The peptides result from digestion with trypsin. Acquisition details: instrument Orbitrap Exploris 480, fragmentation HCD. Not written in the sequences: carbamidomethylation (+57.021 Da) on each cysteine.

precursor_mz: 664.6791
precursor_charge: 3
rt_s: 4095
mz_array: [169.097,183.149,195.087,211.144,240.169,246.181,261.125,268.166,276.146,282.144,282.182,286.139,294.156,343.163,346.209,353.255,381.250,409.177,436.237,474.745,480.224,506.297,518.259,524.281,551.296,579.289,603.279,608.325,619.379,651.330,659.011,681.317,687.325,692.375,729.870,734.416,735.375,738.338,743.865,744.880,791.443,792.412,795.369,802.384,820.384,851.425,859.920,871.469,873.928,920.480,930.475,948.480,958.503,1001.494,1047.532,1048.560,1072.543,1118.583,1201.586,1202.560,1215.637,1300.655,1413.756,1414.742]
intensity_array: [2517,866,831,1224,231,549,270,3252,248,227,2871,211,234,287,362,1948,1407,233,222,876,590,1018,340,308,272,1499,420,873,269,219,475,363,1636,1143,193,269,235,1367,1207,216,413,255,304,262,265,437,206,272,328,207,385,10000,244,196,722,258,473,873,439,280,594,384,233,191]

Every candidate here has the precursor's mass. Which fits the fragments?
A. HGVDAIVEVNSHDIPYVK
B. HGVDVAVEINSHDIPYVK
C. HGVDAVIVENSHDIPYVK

C
Matched ions (b and y): 19 for A, 18 for B and 22 for C.

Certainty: almost certain
Marked peaks: b2 = 195.087, y2 = 246.181, b3-H2O = 276.146, internal VDA = 286.139, b3 = 294.156, internal VEN = 343.163, b4 = 409.177, y7(2+) = 436.237, b5 = 480.224, y4 = 506.297, a6 = 551.296, b6 = 579.289, y5 = 619.379, precursor-NH3(3+) = 659.011, b13(2+) = 687.325, b7 = 692.375, y6 = 734.416, b14(2+) = 743.865, b8 = 791.443, y7 = 871.469, b16(2+) = 873.928, b9 = 920.480, y8 = 958.503, y9 = 1072.543, y10 = 1201.586, y11 = 1300.655, y12 = 1413.756
Looks chimeric with: IPAVPIGYGDAQK [z=2] - b2 = 211.144, b3 = 282.182, y3 = 346.209, b4 = 381.250, y5 = 518.259, y6 = 681.317, y7 = 738.338, y8 = 851.425, y9 = 948.480, y11 = 1118.583, y12 = 1215.637